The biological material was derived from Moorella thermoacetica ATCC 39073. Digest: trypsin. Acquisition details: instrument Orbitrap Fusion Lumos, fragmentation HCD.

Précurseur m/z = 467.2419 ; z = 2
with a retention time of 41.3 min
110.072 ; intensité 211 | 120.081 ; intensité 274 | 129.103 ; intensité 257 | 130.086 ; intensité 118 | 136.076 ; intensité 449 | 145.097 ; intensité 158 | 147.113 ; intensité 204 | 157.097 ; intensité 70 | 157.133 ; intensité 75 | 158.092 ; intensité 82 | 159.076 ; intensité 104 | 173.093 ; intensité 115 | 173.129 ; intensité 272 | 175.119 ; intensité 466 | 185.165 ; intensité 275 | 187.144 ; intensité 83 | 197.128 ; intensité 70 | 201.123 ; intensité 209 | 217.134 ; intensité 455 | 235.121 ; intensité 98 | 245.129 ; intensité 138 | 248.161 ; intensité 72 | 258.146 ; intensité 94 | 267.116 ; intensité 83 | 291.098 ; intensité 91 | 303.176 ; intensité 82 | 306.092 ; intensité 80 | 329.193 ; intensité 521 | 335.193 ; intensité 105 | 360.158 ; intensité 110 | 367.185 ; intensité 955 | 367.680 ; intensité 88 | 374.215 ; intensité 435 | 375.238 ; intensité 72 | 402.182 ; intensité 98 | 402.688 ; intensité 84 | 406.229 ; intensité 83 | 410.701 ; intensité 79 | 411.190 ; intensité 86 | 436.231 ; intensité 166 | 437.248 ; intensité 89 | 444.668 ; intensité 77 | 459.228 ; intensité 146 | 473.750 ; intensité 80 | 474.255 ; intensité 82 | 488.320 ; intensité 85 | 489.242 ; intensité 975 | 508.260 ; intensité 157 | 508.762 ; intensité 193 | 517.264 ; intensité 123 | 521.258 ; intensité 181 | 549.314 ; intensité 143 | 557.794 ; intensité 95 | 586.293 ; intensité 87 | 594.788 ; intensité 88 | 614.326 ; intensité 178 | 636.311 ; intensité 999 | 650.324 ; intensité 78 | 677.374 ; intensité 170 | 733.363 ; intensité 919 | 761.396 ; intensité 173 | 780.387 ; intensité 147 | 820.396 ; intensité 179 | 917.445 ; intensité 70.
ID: ISPFDAAGR
Estimated confidence: firm, 99%
Alternative assignments: n/a
PTMs: none
Share of listed intensity explained: 51%
Bond coverage: 7 of 8
Residues the ladder does not order: A7-G8
Fragment matches: 120.081: Imm-F | 158.092: y(1)-NH3+ | 173.129: a(2)+ | 175.119: y(1)+ | 201.123: b(2)+ | 217.134: internal PF-CO | 245.129: internal PF | 303.176: y(3)+ | 360.158: internal PFD | 367.185: y(7)++ | 374.215: y(4)+ | 410.701: y(8)++ | 489.242: y(5)+ | 636.311: y(6)+ | 733.363: y(7)+ | 820.396: y(8)+